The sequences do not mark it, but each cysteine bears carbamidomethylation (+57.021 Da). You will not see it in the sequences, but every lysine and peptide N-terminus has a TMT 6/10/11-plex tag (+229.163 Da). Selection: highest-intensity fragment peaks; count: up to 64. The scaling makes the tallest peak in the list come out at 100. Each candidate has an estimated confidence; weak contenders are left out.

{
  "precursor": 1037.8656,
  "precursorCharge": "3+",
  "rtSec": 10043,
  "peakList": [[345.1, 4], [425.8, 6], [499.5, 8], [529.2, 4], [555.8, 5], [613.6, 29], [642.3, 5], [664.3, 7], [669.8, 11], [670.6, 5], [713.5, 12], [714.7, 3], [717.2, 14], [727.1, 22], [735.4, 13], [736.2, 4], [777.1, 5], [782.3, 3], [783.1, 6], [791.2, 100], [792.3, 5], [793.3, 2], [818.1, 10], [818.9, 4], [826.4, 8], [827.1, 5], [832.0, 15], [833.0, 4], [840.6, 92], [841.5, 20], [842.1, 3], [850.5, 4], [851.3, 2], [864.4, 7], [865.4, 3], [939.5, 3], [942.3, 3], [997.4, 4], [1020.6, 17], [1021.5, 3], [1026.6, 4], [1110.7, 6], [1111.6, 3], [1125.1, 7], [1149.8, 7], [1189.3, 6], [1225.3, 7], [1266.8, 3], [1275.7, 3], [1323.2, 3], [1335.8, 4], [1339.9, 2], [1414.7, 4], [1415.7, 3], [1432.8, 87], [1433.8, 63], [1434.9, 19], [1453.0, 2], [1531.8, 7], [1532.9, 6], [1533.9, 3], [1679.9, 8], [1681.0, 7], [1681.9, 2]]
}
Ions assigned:
m/z 664.3: y(5)
m/z 735.4: y(6) +A
m/z 864.4: y(7) +E
m/z 1020.6: y(9) +GV
m/z 1335.8: y(11) +WE
m/z 1432.8: y(12) +P
m/z 717.2: y(12)++
m/z 1531.8: y(13) +V
m/z 345.1: b(1) +D
m/z 529.2: b(3) +AL
m/z 642.3: b(4) +I
m/z 713.5: b(5) +A
m/z 850.5: b(6) +H
m/z 425.8: b(6)++
m/z 997.4: b(7) +F
m/z 499.5: b(7)++
m/z 1110.7: b(8) +I
m/z 613.6: b(9)++ +D
m/z 669.8: b(10)++ +L
m/z 1453.0: b(11) +N
m/z 727.1: b(11)++
m/z 791.2: b(12)++ +Q
m/z 1679.9: b(13) +V
m/z 840.6: b(13)++
m/z 1189.3: b(19)++
m/z 1414.7: y(12)-H2O
m/z 714.7: b(5) isotope
m/z 851.3: b(6) isotope
m/z 865.4: y(7) isotope
m/z 1021.5: y(9) isotope
m/z 1111.6: b(8) isotope
m/z 1415.7: y(12)-H2O isotope
m/z 1433.8: y(12) isotope
m/z 1532.9: y(13) isotope
m/z 1681.0: b(13) isotope
Sequences that fit:
1. DALIAHFIDLNQVPWEGVEATLCDR, probability 99%
Formula: C136[13C]4H216N35[15N]O42S | Precursor error: +1.7 ppm | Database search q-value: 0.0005 | From protein: Phosphoglucomutase (PAPYR_2084, A0ABQ8UQT0) | Location: 175-199 | Precursor neutral mass: 3110.575 Da

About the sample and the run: The sample under study is from Paratrimastix pyriformis. Protein cleavage by trypsin. Spectra from Orbitrap Fusion, fragmentation method CID. Fragment tolerance: 0.5 m/z.